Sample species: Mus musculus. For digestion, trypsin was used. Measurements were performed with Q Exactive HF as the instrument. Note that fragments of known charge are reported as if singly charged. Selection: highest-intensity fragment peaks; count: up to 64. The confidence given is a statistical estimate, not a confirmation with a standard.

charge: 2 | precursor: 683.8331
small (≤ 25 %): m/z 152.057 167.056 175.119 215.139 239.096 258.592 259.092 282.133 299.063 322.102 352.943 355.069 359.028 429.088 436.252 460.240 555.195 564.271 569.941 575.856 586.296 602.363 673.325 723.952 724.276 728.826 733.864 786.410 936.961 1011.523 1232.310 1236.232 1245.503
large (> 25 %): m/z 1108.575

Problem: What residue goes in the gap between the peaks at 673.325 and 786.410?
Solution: Gap 113.085: leucine or isoleucine (L/I), residue mass 113.084.

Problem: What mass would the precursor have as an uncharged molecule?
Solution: Applying (m/z − 1.00728) × 2 yields 1365.652 Da.

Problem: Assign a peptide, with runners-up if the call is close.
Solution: EEPPQLSGPEAGR
Conf.: almost certain

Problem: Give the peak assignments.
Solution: 175.119 y1; 259.092 b2; 436.252 internal PPQL; 586.296 y6; 673.325 y7; 786.410 y8; 1011.523 y10; 1108.575 y11

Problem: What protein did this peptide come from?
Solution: Protein PRRC2A (Prrc2a, Q7TSC1), residues 891 to 903.